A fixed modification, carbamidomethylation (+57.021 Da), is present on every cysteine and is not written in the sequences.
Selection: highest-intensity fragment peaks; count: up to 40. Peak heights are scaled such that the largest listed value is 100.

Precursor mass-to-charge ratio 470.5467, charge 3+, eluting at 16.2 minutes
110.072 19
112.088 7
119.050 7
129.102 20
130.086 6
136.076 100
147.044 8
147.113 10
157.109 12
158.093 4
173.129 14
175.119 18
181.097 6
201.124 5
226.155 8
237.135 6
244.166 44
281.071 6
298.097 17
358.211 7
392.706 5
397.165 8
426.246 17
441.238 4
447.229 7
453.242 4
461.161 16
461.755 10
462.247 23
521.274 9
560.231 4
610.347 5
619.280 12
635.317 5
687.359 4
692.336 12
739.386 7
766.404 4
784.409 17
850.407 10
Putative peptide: YCHVGTGNYNPK
Confidence in the match: 99%
Other possibilities: n/a
Modifications: only the fixed ones
Chemical formula: C61H88N18O19S
Precursor error: -0.8 ppm
Bond coverage: 8 of 11
Precursor neutral mass: 1408.618 Da
Annotation:
imm(H): 110.072
y1-18: 129.102
y1-17: 130.086
imm(Y): 136.076
y1: 147.113
y2-18: 226.155
internal-HV: 237.135
y2: 244.166
internal-CH: 298.097
y3: 358.211
internal-CHV: 397.165
b3: 461.161
y4: 521.274
b4: 560.231
y5: 635.317
y6: 692.336
y8: 850.407

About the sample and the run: organism=Frankia alni ACN14a. Conditions of this sample: strain: ACN14a. Proteolytic enzyme: trypsin. Measured on Q Exactive.